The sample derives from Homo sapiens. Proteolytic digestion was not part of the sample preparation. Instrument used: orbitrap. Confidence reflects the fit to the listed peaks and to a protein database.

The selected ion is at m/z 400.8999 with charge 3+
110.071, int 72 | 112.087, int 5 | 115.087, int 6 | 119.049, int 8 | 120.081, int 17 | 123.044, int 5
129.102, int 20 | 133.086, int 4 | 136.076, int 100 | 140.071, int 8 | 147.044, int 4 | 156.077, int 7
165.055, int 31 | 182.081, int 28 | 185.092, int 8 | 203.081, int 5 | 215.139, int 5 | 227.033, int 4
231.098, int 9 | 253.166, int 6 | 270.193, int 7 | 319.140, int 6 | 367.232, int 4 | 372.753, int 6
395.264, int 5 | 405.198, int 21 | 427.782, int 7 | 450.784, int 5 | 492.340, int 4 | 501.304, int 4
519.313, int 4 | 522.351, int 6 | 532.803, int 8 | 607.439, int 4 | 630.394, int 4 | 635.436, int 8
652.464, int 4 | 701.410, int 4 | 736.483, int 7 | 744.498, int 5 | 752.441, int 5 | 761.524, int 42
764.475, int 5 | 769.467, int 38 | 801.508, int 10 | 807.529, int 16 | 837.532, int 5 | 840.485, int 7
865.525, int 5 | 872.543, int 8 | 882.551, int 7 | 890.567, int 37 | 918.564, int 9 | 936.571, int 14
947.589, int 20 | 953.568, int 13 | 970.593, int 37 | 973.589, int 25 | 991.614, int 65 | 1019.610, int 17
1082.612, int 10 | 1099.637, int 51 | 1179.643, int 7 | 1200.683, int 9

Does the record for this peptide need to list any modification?
No.

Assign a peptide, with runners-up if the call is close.
TEIRLRLHY - 0.99

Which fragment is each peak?
110.07 (H immonium), 112.09 (R-NH3 immonium), 136.08 (Y immonium), 182.08 (y1), 231.10 (b2), 270.19 (internal IR), 319.14 (y2), 501.30 (b8-H2O²⁺), 701.41 (y5), 752.44 (b6-NH3), 769.47 (b6), 840.49 (y6-NH3), 865.53 (b7-NH3), 882.55 (b7), 953.57 (y7-NH3), 970.59 (y7), 991.61 (a8), 1019.61 (b8), 1082.61 (y8-NH3), 1099.64 (y8), 1200.68 (precursor)

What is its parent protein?
Glycerophosphocholine phosphodiesterase GPCPD1 (GPCPD1, Q9NPB8), residues 131 to 139.